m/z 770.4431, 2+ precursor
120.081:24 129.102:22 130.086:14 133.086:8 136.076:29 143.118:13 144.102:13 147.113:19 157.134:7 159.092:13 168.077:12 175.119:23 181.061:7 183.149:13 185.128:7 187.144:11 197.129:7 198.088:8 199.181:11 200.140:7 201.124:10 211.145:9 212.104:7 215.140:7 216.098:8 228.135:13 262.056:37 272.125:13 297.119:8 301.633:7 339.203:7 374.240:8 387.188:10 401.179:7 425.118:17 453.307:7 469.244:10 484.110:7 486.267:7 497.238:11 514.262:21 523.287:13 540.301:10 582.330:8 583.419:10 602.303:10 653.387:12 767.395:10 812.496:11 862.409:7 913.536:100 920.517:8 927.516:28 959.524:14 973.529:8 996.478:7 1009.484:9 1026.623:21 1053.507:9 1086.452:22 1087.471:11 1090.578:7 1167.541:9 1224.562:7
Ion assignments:
- 147.113: y1 +K
- 374.240: y4 +LGG
- 913.536: y9
- 1026.623: y10 +I
- 401.179: b4
- 514.262: b5 +L
- 129.102: y1-H2O
- 130.086: y1-NH3
- 497.238: b5-NH3
- 486.267: a5
- 228.135: internal-LGG
- 540.301: internal-PVTLE
- 653.387: internal-PVTLEL
Proposed peptides: {"ASQNLIPVTLELGGK": "90%"}
PTMs: none; Calculated monoisotopic mass: 1538.8668 Da; Precursor error: +3.1 ppm; Intensity explained: 31%; Bonds covered: 5 of 14; Neutral mass: 1538.872 Da

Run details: Proteins were digested with trypsin. Fragmentation: HCD; instrument: Q Exactive HF.